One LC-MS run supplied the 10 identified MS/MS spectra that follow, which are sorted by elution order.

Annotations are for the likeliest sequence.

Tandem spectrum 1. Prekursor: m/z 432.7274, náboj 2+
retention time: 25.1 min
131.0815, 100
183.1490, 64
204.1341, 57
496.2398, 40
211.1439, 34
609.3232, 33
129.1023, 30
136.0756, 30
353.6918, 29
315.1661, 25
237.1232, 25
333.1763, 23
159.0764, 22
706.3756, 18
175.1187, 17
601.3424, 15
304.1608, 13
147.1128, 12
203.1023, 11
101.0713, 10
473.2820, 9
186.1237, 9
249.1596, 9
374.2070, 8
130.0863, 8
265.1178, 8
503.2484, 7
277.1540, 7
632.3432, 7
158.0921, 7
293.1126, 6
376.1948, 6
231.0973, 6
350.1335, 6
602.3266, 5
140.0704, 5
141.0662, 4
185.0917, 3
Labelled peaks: y(1)-18 129.1023; y(1)-17 130.0863; a(2) 131.0815; imm(Y) 136.0756; b(2)-18 141.0662; y(1) 147.1128; b(2) 159.0764; PL-28 internal 183.1490; y(2)-18 186.1237; y(2) 204.1341; PL internal 211.1439; LY-28 internal 249.1596; YE-28 internal 265.1178; LY internal 277.1540; YE internal 293.1126; y(3)-18 315.1661; y(3) 333.1763; YEG internal 350.1335; y(6)^2+ 353.6918; PLY internal 374.2070; y(4) 496.2398; PLYE internal 503.2484; y(5) 609.3232; y(6) 706.3756
Matches: {"SAPLYEGK": "99%"}

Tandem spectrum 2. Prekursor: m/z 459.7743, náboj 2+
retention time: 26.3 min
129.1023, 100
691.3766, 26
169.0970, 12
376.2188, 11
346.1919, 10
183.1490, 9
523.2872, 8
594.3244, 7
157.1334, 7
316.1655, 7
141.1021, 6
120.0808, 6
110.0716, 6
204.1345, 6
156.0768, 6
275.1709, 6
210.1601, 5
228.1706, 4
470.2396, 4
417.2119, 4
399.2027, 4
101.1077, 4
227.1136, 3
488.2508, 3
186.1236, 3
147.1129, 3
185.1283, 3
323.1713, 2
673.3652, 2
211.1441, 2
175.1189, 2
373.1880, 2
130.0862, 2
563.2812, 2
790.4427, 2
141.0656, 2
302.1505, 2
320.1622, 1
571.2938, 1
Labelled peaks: a(1) 101.1077; imm(F) 120.0808; y(1)-18 129.1023; y(1)-17 130.0862; y(1) 147.1129; y(2)-18 186.1236; y(2) 204.1345; b(2)-18 210.1601; b(2)-17 211.1441; b(2) 228.1706; y(3) 275.1709; AFT-18 internal 302.1505; PAF internal 316.1655; AFT internal 320.1622; y(7)^2+ 346.1919; y(4) 376.2188; PAFT internal 417.2119; PAFTA internal 488.2508; y(5) 523.2872; y(6) 594.3244; y(7)-18 673.3652; y(7) 691.3766; y(8) 790.4427
Matches: {"KVPAFTAGK": "99%"}

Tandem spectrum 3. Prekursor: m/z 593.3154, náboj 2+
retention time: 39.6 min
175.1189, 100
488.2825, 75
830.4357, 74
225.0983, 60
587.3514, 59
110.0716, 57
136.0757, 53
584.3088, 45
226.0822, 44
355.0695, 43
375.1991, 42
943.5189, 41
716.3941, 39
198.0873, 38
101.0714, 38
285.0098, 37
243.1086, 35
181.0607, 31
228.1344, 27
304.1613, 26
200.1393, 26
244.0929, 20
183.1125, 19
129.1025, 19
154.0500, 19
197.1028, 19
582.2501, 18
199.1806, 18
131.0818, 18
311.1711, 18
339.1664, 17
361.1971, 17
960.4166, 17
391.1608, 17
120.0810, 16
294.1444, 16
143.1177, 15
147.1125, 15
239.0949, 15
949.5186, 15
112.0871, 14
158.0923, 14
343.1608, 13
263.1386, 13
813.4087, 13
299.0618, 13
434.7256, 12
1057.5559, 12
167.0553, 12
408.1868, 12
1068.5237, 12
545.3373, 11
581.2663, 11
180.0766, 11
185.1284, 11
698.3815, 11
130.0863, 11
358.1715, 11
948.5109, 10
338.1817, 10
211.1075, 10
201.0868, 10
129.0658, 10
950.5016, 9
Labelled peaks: a(1) 101.0714; imm(R-17) 112.0871; y(1)-17 158.0923; y(1) 175.1189; LA internal 185.1284; NL-28 internal 200.1393; AE internal 201.0868; b(2)-18 225.0983; b(2)-17 226.0822; NL internal 228.1344; b(2) 243.1086; NE internal 244.0929; y(2) 304.1613; b(3)-18 338.1817; b(3)-17 339.1664; NEV internal 343.1608; y(3)-17 358.1715; y(3) 375.1991; y(4) 488.2825; b(5)-18 581.2663; b(5)-17 582.2501; p-18^2+ 584.3088; y(5) 587.3514; y(6)-18 698.3815; y(6) 716.3941; y(7)-17 813.4087; y(7) 830.4357; y(8) 943.5189; y(9) 1057.5559
Matches: {"QNLNEVLAER": "99%"}

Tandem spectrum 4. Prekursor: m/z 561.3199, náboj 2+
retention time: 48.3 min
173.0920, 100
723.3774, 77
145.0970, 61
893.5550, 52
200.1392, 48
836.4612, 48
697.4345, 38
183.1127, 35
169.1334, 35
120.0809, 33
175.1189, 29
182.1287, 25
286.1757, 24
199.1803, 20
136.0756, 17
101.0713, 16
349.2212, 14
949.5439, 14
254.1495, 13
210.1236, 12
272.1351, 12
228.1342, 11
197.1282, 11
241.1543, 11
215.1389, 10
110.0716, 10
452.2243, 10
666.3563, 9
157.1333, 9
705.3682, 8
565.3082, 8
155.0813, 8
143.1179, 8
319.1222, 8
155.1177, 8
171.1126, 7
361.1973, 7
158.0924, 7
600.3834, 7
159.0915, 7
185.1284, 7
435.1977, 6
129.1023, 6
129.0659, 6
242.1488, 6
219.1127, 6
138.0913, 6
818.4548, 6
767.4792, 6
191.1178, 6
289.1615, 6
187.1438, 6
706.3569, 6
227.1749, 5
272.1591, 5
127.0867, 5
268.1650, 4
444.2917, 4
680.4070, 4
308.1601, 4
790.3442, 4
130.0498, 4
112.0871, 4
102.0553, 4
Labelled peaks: imm(R-17) 112.0871; imm(Y) 136.0756; LG-28 internal 143.1179; a(2) 145.0970; b(2)-18 155.0813; AL-28 internal 157.1333; y(1)-17 158.0924; LG internal 171.1126; b(2) 173.0920; y(1) 175.1189; AL internal 185.1284; TL-28 internal 187.1438; TL-18 internal 197.1282; LL-28 internal 199.1803; TL internal 215.1389; LL internal 227.1749; LGT-18 internal 254.1495; b(3)-18 268.1650; y(2)-17 272.1351; LGT internal 272.1591; b(3) 286.1757; y(2) 289.1615; y(3)-17 435.1977; y(3) 452.2243; y(4) 565.3082; y(5) 666.3563; y(6)-18 705.3682; y(6)-17 706.3569; y(6) 723.3774; y(7)-18 818.4548; y(7) 836.4612; y(8) 949.5439
Matches: {"TALLGTLYNR": "99%"}

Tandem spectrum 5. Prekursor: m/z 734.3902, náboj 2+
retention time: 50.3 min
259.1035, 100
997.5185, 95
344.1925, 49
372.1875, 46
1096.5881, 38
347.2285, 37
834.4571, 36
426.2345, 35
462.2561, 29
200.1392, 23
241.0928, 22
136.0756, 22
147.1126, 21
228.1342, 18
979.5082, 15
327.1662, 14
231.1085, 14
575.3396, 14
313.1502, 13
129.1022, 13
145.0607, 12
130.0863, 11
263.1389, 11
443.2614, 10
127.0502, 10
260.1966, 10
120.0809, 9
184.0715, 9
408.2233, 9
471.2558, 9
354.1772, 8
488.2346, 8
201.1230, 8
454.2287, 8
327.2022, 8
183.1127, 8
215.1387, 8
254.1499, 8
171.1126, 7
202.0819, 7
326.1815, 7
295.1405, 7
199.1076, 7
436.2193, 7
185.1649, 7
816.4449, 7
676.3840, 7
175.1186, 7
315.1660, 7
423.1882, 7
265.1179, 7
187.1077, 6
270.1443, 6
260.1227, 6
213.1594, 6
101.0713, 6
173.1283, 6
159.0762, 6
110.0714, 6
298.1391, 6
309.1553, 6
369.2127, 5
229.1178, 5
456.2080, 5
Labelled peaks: b(2)-18 127.0502; y(1)-18 129.1022; y(1)-17 130.0863; imm(Y) 136.0756; b(2) 145.0607; y(1) 147.1126; TG internal 159.0762; SL-28 internal 173.1283; SL-18 internal 183.1127; SN-18 internal 184.0715; LV-28 internal 185.1649; NL-28 internal 200.1392; SL internal 201.1230; SN internal 202.0819; LV internal 213.1594; TL internal 215.1387; NL internal 228.1342; LD internal 229.1178; a(3) 231.1085; b(3)-18 241.0928; b(3) 259.1035; TGT internal 260.1227; y(2) 260.1966; VY internal 263.1389; YT internal 265.1179; SNL internal 315.1660; NLV internal 327.2022; a(4) 344.1925; y(3) 347.2285; b(4)-18 354.1772; b(4) 372.1875; YTGT internal 423.1882; a(5) 443.2614; b(5)-17 454.2287; y(4) 462.2561; b(5) 471.2558; y(5) 575.3396; y(6) 676.3840; y(8)-18 816.4449; y(8) 834.4571; y(9)-18 979.5082; y(9) 997.5185; y(10) 1096.5881
Matches: {"GSNLVYTGTLDSLK": "99%"}

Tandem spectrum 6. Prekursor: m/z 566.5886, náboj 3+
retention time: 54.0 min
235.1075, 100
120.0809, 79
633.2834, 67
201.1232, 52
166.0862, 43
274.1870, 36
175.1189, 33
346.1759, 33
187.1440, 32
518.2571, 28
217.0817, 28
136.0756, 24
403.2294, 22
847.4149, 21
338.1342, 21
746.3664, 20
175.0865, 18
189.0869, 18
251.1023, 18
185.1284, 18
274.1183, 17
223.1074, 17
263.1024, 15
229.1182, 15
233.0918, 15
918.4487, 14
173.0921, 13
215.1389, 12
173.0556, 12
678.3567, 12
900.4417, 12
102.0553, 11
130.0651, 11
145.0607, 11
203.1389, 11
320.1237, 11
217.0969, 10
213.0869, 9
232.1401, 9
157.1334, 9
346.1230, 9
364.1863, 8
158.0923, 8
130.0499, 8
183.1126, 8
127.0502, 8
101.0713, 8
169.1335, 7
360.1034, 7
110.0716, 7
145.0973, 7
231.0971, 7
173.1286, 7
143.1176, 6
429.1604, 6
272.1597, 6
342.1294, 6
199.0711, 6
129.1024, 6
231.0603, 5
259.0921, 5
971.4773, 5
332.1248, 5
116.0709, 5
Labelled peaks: imm(E) 102.0553; imm(F) 120.0809; TA-28 internal 145.0973; y(1)-17 158.0923; TA internal 173.0921; y(1) 175.1189; TI-28 internal 187.1440; SE-28 internal 189.0869; SE-18 internal 199.0711; ID-28 internal 201.1232; ET-18 internal 213.0869; TI internal 215.1389; SE internal 217.0817; ID internal 229.1182; DD internal 231.0603; ET internal 231.0971; a(2) 235.1075; EE internal 259.0921; b(2) 263.1024; y(2) 274.1870; b(3)-18 332.1248; SEE internal 346.1230; DDE internal 360.1034; y(3) 403.2294; y(4) 518.2571; y(5) 633.2834; y(6) 746.3664; y(7) 847.4149; y(8)-18 900.4417; y(8) 918.4487; y(9)-18 971.4773
Matches: {"DFSEETAATIDDEVR": "99%"}

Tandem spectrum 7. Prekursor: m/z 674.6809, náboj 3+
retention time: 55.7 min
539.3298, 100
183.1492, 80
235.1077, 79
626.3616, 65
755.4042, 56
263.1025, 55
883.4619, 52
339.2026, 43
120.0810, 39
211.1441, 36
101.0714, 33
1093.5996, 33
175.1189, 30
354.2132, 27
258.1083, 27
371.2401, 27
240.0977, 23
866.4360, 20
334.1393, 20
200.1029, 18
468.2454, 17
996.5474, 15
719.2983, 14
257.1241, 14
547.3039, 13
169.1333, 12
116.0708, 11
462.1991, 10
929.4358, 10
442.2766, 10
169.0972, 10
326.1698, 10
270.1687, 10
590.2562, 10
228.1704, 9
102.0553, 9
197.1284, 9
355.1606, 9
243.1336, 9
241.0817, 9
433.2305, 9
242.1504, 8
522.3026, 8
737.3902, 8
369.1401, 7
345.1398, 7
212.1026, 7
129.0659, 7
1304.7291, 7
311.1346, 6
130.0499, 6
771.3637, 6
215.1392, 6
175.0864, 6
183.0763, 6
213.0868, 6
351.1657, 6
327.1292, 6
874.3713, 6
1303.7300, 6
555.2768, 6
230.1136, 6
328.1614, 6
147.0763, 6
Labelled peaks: imm(Q) 101.0714; imm(E) 102.0553; imm(F) 120.0810; PA internal 169.0972; PV-28 internal 169.1333; y(1) 175.1189; PL-28 internal 183.1492; PV internal 197.1284; AQ internal 200.1029; PL internal 211.1441; QE-28 internal 230.1136; a(2) 235.1077; QE-18 internal 240.0977; LQ internal 242.1504; QQ internal 257.1241; QE internal 258.1083; b(2) 263.1025; y(5)^2+ 270.1687; QES-18 internal 327.1292; AQQ internal 328.1614; b(3) 334.1393; PLQ internal 339.2026; QES internal 345.1398; y(3)-17 354.2132; QEP internal 355.1606; y(3) 371.2401; y(8)-18^2+ 433.2305; y(4) 442.2766; b(4) 462.1991; QEPL internal 468.2454; y(5)-17 522.3026; y(5) 539.3298; y(10)^2+ 547.3039; PLQES internal 555.2768; b(5) 590.2562; y(6) 626.3616; b(6) 719.2983; y(7)-18 737.3902; y(7) 755.4042; y(8)-17 866.4360; y(8) 883.4619; b(8) 929.4358; y(9) 996.5474; y(10) 1093.5996; y(12) 1303.7300; y(12) iso1 1304.7291
Matches: {"DFAQQEPLPLQESPAPVR": "99%"}

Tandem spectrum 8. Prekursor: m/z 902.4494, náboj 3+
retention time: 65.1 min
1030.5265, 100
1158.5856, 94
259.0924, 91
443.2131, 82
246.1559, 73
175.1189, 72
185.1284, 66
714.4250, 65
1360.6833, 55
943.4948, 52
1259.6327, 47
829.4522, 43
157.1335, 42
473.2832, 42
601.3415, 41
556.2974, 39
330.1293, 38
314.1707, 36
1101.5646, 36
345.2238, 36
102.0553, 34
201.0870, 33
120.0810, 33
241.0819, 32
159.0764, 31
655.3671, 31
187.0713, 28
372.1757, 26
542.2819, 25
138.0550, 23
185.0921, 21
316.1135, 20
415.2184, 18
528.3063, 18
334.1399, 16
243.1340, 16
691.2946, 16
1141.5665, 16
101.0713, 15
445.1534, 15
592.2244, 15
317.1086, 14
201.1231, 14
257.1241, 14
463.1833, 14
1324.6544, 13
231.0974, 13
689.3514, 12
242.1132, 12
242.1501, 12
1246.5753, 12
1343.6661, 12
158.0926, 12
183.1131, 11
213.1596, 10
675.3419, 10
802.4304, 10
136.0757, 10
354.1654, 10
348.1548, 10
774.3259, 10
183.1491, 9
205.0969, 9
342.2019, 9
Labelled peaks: imm(Q) 101.0713; imm(E) 102.0553; imm(F) 120.0810; a(2) 157.1335; y(1)-17 158.0926; TG internal 159.0764; y(1) 175.1189; VT-18 internal 183.1131; b(2) 185.1284; GE internal 187.0713; AE internal 201.0870; VT internal 201.1231; FG internal 205.0969; IV internal 213.1596; EE-28 internal 231.0974; EE-18 internal 241.0819; LQ internal 242.1501; EI internal 243.1340; y(2) 246.1559; QQ internal 257.1241; EE internal 259.0924; b(3) 314.1707; GEE internal 316.1135; SND internal 317.1086; AEE internal 330.1293; FGE internal 334.1399; EIV internal 342.2019; y(3) 345.2238; EEI-18 internal 354.1654; EEI internal 372.1757; a(4) 415.2184; b(4) 443.2131; GEEE internal 445.1534; FGEE internal 463.1833; y(4) 473.2832; a(5) 528.3063; y(10)-18^2+ 542.2819; b(5) 556.2974; y(5) 601.3415; b(6) 655.3671; y(6) 714.4250; b(7) 802.4304; y(7) 829.4522; y(8) 943.4948; y(9) 1030.5265; y(10) 1101.5646; y(11)-17 1141.5665; y(11) 1158.5856; b(11) 1246.5753; y(12) 1259.6327; y(13)-17 1343.6661; y(13) 1360.6833
Matches: {"LAEEIVFGEEEVTTGASNDLQQVAR": "99%"}

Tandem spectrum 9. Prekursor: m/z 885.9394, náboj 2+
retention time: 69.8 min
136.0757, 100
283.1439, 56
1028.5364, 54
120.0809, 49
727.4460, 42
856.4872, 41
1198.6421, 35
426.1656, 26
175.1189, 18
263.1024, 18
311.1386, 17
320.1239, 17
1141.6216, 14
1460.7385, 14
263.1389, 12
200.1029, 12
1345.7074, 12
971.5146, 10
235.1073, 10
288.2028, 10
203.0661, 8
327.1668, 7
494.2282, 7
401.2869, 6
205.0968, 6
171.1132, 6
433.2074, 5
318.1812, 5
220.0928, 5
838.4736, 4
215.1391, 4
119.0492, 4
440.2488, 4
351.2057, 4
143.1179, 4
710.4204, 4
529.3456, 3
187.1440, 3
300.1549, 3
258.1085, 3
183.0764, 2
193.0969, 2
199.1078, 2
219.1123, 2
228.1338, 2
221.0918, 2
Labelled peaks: imm(F) 120.0809; imm(Y) 136.0757; GL-28 internal 143.1179; GL internal 171.1132; y(1) 175.1189; PT internal 199.1078; FG internal 205.0968; GLG internal 228.1338; FD-28 internal 235.1073; FD internal 263.1024; a(2) 283.1439; y(2) 288.2028; b(2) 311.1386; FGL internal 318.1812; DFG internal 320.1239; PTQ internal 327.1668; y(3) 401.2869; b(3) 426.1656; DFGL internal 433.2074; PTQI internal 440.2488; y(4) 529.3456; y(6)-17 710.4204; y(6) 727.4460; y(7)-18 838.4736; y(7) 856.4872; y(8) 971.5146; y(9) 1028.5364; y(10) 1141.6216; y(11) 1198.6421; y(12) 1345.7074; y(13) 1460.7385
Matches: {"YFDFGLGDEPTQILR": "99%"}

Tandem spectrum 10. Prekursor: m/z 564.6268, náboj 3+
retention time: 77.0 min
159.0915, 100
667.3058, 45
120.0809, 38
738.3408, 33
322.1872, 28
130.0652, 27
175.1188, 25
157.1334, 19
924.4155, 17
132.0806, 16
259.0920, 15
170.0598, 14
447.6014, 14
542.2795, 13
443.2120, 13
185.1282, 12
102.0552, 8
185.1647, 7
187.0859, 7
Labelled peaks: imm(E) 102.0552; imm(F) 120.0809; a(2) 157.1334; imm(W) 159.0915; y(1) 175.1188; b(2) 185.1282; EE internal 259.0920; y(2) 322.1872; b(4) 443.2120; b(5) 542.2795; y(5) 667.3058; y(6) 738.3408; y(7) 924.4155
Matches: {"LAEEVILWASEEFR": "99%"}

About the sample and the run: Material from Synechococcus elongatus PCC 7942 = FACHB-805 was analysed. Isolated thylakoid membranes digested in-solution with trypsin (Rapigest, ammonium bicarbonate), C18 StageTip desalting; nanoLC-MS/MS on a Q Exactive in data-dependent top-10 mode; label-free quantification in Progenesis QI. Recorded for this sample: strain: PCC 7942; material: isolated thylakoid membranes; genotype: wild type; medium: BG11; treatment: growth light (40 µmol photons m-2 s-1); time: 14 days. The protein sample was treated with trypsin for digestion. Tandem mass spectra were obtained on Q Exactive.